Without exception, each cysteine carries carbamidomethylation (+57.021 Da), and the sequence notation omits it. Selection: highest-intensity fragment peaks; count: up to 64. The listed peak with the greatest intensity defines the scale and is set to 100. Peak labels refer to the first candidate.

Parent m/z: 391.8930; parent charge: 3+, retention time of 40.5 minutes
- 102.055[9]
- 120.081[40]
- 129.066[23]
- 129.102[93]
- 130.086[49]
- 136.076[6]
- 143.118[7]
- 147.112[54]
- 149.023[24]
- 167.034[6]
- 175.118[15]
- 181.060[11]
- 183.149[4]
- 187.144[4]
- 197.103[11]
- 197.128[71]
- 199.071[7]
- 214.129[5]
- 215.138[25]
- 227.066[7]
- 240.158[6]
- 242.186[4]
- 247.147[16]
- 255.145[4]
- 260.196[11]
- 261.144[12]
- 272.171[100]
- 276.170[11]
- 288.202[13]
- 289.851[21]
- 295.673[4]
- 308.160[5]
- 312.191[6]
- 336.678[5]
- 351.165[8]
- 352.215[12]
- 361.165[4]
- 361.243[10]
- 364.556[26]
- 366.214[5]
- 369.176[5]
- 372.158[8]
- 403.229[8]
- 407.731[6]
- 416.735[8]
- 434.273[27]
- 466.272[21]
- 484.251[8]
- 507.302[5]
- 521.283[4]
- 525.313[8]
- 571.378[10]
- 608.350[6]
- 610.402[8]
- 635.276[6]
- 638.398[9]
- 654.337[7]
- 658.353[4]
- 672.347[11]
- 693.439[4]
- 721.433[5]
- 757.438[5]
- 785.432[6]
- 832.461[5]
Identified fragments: 147.112: y1 +K | 260.196: y2 +L | 361.243: y3 +T | 571.378: y5 +PI | 466.272: y8^2 +M[Oxidation]GR | 129.102: y1-H2O | 130.086: y1-NH3 | 242.186: y2-H2O | 434.273: y8-CH4SO^2 | 372.158: b3-H2O | 102.055: a1 | 215.138: a2 | 312.191: PIT internal | 361.165: M[Oxidation]GR internal
Matches:
1. EIM[Oxidation]GRPITLK, 0.99
Modifications: oxidation on M3
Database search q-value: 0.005

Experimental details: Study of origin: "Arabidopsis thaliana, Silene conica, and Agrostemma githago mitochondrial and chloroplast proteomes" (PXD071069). Sample conditions: organism: Arabidopsis thaliana; strain: Col-0; material: purified chloroplasts from rosette leaves; time: about 9 weeks after sowing; medium: potting mix, short day (10 h light); extract: PreOmics iST lysis, S-trap tryptic digest. Enzymatic digestion was performed using trypsin. The measurements used Q Exactive HF as the mass spectrometer and HCD for fragmentation.